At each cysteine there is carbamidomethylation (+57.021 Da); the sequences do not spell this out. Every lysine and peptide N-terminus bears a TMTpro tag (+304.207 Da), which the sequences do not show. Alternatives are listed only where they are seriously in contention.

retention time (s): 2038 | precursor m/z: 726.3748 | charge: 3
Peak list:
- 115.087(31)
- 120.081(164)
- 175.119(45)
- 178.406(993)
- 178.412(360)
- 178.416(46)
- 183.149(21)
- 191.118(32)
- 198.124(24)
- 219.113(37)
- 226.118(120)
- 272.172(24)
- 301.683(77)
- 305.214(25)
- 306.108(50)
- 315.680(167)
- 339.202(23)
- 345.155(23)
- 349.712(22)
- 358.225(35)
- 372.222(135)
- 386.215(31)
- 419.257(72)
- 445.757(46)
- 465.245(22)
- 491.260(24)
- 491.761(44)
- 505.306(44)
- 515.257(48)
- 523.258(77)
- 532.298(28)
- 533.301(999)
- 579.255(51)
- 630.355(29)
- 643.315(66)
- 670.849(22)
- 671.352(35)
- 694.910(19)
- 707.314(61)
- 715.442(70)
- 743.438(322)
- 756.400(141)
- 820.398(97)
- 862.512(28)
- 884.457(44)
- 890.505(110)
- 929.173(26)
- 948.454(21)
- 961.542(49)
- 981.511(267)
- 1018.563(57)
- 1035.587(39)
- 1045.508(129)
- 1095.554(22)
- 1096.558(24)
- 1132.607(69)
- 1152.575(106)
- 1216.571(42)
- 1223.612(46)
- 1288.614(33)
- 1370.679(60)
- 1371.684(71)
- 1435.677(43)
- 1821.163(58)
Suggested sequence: NNPLFAGNPQLQEQM[Oxidation]R [0.99]
Precursor error: +0.3 ppm | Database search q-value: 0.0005 | Termini: one end was not made by the enzyme
Ion assignments: 120.081 = imm. F, 175.119 = y1, 191.118 = internal-FA-CO, 198.124 = internal-PQ-CO, 219.113 = internal-FA, 226.118 = internal-PQ, 305.214 = tag ion, 339.202 = internal-PQL, 345.155 = y5-H2O^2, 386.215 = y3-CH4SO, 419.257 = b1, 491.260 = y8-CH4SO^2, 505.306 = a2, 515.257 = y4-CH4SO, 523.258 = y8^2, 533.301 = b2, 579.255 = y4, 630.355 = b3, 643.315 = y5-CH4SO, 707.314 = y5, 715.442 = a4, 743.438 = b4, 756.400 = y6-CH4SO, 820.398 = y6, 862.512 = a5, 884.457 = y7-CH4SO, 890.505 = b5, 948.454 = y7, 961.542 = b6, 981.511 = y8-CH4SO, 1018.563 = b7, 1045.508 = y8, 1095.554 = y9-CH4SO, 1096.558 = y9-CH4SO iso1, 1132.607 = b8, 1152.575 = y10-CH4SO, 1216.571 = y10, 1223.612 = y11-CH4SO, 1370.679 = y12-CH4SO, 1371.684 = y12-CH4SO iso1

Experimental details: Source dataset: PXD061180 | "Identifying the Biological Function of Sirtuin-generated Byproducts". The sample was obtained from Homo sapiens. Proteins were digested with trypsin. Which instrument and fragmentation? Orbitrap Fusion Lumos and HCD.